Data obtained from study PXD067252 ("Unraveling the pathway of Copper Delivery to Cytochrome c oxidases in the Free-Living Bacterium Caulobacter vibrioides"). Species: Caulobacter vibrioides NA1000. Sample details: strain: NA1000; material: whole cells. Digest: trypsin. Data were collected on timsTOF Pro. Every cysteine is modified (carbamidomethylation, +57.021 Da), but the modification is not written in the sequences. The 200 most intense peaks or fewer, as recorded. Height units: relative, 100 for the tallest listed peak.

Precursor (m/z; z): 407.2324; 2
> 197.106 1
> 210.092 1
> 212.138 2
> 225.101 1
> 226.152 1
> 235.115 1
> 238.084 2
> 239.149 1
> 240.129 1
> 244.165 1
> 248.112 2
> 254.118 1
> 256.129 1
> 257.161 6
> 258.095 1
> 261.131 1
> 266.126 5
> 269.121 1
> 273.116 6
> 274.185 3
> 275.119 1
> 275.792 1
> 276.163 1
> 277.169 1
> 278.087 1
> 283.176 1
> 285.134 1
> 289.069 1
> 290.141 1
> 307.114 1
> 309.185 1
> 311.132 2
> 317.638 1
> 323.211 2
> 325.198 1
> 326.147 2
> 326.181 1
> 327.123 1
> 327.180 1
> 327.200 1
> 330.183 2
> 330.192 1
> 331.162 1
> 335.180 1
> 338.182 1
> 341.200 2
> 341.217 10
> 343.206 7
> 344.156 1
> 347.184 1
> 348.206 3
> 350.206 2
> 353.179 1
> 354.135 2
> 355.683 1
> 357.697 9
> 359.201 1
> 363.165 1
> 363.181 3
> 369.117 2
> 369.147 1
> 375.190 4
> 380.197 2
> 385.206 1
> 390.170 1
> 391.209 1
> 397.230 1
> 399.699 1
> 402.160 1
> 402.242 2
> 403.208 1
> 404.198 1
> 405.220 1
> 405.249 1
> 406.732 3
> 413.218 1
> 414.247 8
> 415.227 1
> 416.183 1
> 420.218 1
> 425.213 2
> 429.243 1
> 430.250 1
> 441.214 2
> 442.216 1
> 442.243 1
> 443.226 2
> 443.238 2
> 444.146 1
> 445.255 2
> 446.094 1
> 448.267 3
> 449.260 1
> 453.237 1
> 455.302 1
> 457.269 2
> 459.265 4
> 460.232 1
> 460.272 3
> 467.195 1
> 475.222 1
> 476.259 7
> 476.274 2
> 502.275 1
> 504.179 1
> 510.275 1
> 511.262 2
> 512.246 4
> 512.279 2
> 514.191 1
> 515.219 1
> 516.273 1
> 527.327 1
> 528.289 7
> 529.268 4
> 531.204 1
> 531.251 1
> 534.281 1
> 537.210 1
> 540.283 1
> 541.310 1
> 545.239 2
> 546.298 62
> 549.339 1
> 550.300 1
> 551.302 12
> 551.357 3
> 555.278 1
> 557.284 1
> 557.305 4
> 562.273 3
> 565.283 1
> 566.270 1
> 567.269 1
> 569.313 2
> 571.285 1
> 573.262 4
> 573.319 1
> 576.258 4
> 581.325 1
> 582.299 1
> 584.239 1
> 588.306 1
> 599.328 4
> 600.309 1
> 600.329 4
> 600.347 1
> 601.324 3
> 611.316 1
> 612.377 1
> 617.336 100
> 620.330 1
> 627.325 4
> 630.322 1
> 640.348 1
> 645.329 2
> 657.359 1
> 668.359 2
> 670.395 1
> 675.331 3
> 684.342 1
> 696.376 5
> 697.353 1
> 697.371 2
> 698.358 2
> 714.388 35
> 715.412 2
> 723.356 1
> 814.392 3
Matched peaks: 617.336 -> y(6), 546.298 -> y(5), 714.388 -> y(7), 357.697 -> y(7)++, 528.289 -> y(5)-H2O, 257.161 -> y(2)-NH3, 696.376 -> y(7)-H2O, 459.265 -> y(4), 529.268 -> y(5)-NH3, 599.328 -> y(6)-H2O, 274.185 -> y(2), 460.272 -> y(4) isotope, 512.279 -> a(6), 402.242 -> y(3), 540.283 -> b(6), 344.156 -> int(ASGQ), 697.353 -> y(7)-NH3, 600.309 -> y(6)-NH3, 256.129 -> int(PAS), 442.243 -> y(4)-NH3
Candidates, best first:
* VPASGQVR (very strong)
Modified residues: none
Molecular formula: C34H60N12O11
Mass error: -0.3 ppm
Explained intensity: 49%
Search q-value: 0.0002
Measured neutral mass: 812.450 Da
Order not shown by the fragments: V7-R8